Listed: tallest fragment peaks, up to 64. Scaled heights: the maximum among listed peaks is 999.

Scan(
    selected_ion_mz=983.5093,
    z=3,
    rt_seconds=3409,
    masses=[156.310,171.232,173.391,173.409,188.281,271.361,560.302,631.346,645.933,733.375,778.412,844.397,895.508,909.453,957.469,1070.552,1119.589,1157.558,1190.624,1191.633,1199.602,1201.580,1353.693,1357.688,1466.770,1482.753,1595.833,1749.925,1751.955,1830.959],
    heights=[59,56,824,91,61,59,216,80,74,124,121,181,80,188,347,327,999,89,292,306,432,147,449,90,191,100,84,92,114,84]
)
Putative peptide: EHTLYEALIEPSVLYAPIMLEFVDR 0.90
Monoisotopic mass: 2947.5041 Da
Error: +0.7 ppm
Cleavages seen: 10 of 24
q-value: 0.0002
Source protein: Phosphoribosylformylglycinamidine cyclo-ligase (purM, A0A0D8FWI1)
Protein positions: 210-234
Neutral mass: 2947.506 Da
Order not shown by the fragments: E1-A7, P11-V13, P17-I18, L20-R25
Peak labels:
- y9++, 560.30
- int. PSVLYA, 631.35
- y6, 778.41
- b7, 844.40
- y7, 909.45
- b8, 957.47
- b9, 1070.55
- y9, 1119.59
- y10, 1190.62
- y10 isotope, 1191.63
- b10, 1199.60
- y11, 1353.69
- y12, 1466.77
- b13, 1482.75
- b14, 1595.83
- y15, 1749.93

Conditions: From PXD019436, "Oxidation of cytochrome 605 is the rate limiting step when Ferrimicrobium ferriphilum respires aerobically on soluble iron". Source species: Ferrimicrobium acidiphilum DSM 19497. Experimental condition: run type: fraction series; strain: DSM 19497; material: cells; fraction: basic reverse phase fraction 03. The protease here was trypsin. Setup: Orbitrap Fusion, HCD.